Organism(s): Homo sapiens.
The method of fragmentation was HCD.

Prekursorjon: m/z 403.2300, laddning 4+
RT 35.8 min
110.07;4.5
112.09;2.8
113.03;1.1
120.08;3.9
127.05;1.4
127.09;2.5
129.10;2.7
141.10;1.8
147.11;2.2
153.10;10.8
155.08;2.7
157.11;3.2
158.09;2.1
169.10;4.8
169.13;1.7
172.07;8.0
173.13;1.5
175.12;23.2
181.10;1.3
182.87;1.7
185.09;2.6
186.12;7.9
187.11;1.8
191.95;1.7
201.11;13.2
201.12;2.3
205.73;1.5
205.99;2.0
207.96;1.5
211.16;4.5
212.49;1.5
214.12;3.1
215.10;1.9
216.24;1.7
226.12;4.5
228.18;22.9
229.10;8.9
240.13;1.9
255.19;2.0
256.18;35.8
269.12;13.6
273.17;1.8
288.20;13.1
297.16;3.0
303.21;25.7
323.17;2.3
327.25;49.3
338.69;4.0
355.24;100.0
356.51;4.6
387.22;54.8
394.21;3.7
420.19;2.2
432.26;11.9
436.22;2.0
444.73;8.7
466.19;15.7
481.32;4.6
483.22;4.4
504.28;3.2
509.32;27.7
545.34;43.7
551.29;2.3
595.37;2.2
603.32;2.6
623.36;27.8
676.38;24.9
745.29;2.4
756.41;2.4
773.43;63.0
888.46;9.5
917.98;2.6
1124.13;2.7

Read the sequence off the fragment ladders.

The 4+ precursor ion, m/z 403.2300, has neutral mass 1608.891 Da.

y series, reading in from the C-terminus, initial value water plus a proton (19.018):
y1 175.12: +156.10 = R
y2 303.21: +128.09 = K
y3 432.26: +129.05 = E
y4 545.34: +113.08 = L/I
y5 676.38: +131.04 = M
y6 773.43: +97.05 = P
y7 888.46: +115.03 = D
Gap from the last y ion to MH+: 721.44 = an unread stretch

Here is the b series, read from the N-terminus and starting from a proton (1.007):
b2 256.18: +255.17 = a gap consistent with R + V
b3 355.24: +99.06 = V
b5 509.32: +154.08 = a gap consistent with G + P
b6 623.36: +114.04 = N

Given the precursor mass, the b ion at 623.36 and the y ion at 888.46 break bonds that are 99.09 apart: V

These steps get as far as [255.17 Da]V[154.08 Da]NVDPMLEKR, leaving the gaps open. L is written for L/I.

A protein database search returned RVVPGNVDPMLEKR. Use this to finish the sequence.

RV accounts for the 255.17 gap (calc. 255.170).
PG accounts for the 154.08 gap (calc. 154.074).
Its calculated mass is 1608.877 Da, and the precursor gives 1608.891.

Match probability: 0.90
Matched peaks:
175.12 y1
303.21 y2
432.26 y3
545.34 y4
273.17 y4^2+
676.38 y5
338.69 y5^2+
773.43 y6
387.22 y6^2+
888.46 y7
444.73 y7^2+
551.29 y9^2+
256.18 b2
355.24 b3
509.32 b5
623.36 b6
157.11 y1-18
158.09 y1-17
756.41 y6-17
436.22 y7-17^2+
120.08 b2-17^2+
228.18 a2
327.25 a3
481.32 a5
595.37 a6
127.09 int(PG-28)
155.08 int(PG)
172.07 int(GN)
186.12 int(NV-28)
187.11 int(VD-28)
201.11 int(PM-28)
214.12 int(NV)
215.10 int(VD)
229.10 int(PM)
269.12 int(PGN)
483.22 int(PGNVD)
112.09 Imm-R-17